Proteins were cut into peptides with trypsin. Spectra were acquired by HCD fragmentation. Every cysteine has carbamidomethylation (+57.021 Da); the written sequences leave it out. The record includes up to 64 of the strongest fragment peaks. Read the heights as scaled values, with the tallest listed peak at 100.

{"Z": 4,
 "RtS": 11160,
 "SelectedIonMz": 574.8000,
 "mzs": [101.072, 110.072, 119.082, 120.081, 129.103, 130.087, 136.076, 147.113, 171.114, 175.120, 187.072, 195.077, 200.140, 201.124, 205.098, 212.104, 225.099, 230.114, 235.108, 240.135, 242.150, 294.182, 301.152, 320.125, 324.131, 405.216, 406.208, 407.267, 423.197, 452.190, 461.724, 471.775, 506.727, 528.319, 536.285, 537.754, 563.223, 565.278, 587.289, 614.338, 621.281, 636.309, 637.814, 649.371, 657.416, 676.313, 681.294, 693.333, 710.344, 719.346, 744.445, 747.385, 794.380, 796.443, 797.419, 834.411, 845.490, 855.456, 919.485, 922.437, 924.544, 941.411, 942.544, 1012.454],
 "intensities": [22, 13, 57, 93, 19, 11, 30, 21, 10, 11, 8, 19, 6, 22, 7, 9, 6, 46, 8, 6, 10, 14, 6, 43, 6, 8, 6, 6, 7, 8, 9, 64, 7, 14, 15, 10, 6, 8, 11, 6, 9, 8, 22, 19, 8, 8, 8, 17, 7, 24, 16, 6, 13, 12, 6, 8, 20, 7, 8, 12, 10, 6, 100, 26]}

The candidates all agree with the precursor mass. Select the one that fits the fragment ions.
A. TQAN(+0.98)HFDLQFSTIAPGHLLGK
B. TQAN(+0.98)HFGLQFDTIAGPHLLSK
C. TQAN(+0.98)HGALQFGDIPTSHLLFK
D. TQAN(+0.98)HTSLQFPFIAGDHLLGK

Pick C, TQAN(+0.98)HGALQFGDIPTSHLLFK. Totals of matched b and y ions: 3 for A, 3 for B, 17 for C and 4 for D.

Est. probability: 98%
Fragment annotation: 147.113 (y1); 294.182 (y2); 407.267 (y3); 657.416 (y5); 744.445 (y6); 845.490 (y7); 942.544 (y8); 471.775 (y8^2+); 528.319 (y9^2+); 614.338 (y11^2+); 230.114 (b2); 301.152 (b3); 681.294 (b7); 794.380 (b8); 922.437 (b9); 461.724 (b9^2+); 621.281 (b12^2+); 129.103 (y1-H2O); 130.087 (y1-NH3); 212.104 (b2-H2O); 187.072 (int. AN(+0.98)); 205.098 (int. FG); 225.099 (int. SH); 242.150 (int. LQ); 320.125 (int. FGD); 324.131 (int. AN(+0.98)H); 423.197 (int. PTSH); 452.190 (int. QAN(+0.98)H); 536.285 (int. PTSHL); 649.371 (int. PTSHLL); 101.072 (Q immonium); 110.072 (H immonium); 120.081 (F immonium)